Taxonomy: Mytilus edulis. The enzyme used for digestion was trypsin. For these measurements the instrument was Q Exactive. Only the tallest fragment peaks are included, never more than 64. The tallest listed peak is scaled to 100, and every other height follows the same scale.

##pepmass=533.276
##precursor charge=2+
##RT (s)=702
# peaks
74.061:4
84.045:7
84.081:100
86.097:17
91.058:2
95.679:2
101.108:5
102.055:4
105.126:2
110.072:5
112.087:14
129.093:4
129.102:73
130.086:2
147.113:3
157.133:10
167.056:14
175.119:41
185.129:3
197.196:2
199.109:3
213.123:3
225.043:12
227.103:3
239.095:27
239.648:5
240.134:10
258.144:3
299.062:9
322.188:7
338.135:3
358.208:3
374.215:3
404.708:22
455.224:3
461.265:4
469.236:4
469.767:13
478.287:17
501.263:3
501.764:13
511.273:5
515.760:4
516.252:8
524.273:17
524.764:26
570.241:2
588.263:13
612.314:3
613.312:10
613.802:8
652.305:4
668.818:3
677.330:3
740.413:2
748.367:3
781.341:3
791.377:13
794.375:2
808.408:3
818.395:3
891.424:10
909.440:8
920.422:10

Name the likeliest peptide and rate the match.
  KENTDFRR, 0.90

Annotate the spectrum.
175.119 = y1, 478.287 = y3, 808.408 = y6, 404.708 = y6^2, 469.236 = y7^2, 258.144 = b2, 588.263 = b5, 891.424 = b7, 461.265 = y3-NH3, 677.330 = y5-NH3, 791.377 = y6-NH3, 920.422 = y7-NH3, 240.134 = b2-H2O, 455.224 = b4-H2O, 570.241 = b5-H2O, 101.108 = a1, 524.273 = precursor-H2O^2, 524.764 = precursor-NH3^2, 74.061 = immonium T, 84.045 = immonium E-H2O, 84.081 = immonium K-NH3, 102.055 = immonium E, 112.087 = immonium R-NH3

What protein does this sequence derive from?
SLC9A3R1 (MEDL_3036, A0A8S3PUB7), residues 516 to 523.